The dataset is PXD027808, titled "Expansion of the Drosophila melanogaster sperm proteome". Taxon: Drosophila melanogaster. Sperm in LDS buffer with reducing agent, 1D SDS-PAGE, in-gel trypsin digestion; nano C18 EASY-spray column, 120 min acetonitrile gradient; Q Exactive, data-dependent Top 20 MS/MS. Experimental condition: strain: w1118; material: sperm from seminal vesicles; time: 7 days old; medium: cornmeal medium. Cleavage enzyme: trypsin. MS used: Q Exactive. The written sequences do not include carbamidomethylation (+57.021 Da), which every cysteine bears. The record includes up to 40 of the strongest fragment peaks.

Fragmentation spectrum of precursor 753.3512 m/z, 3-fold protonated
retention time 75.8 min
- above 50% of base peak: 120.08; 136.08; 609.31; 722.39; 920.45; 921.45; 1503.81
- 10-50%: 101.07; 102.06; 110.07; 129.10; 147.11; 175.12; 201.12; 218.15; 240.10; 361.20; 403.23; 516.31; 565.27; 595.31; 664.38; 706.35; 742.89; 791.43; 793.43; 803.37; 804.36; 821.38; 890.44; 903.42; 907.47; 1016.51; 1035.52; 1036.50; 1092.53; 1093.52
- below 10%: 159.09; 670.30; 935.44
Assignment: TTYEQDEVEQQNALTFWR (90%)
PTMs: none
Mass error: +1.3 ppm
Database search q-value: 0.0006
Observed mass: 2257.032 Da
Residues the ladder does not order: T1-Q11, T15-F16
Peak annotations: Imm-Q at 101.07 | Imm-E at 102.06 | Imm-F at 120.08 | Imm-Y at 136.08 | Imm-W at 159.09 | y1+ at 175.12 | y2+ at 361.20 | y4+ at 609.31 | y5+ at 722.39 | y6+ at 793.43 | y7-NH3+ at 890.44 | y7+ at 907.47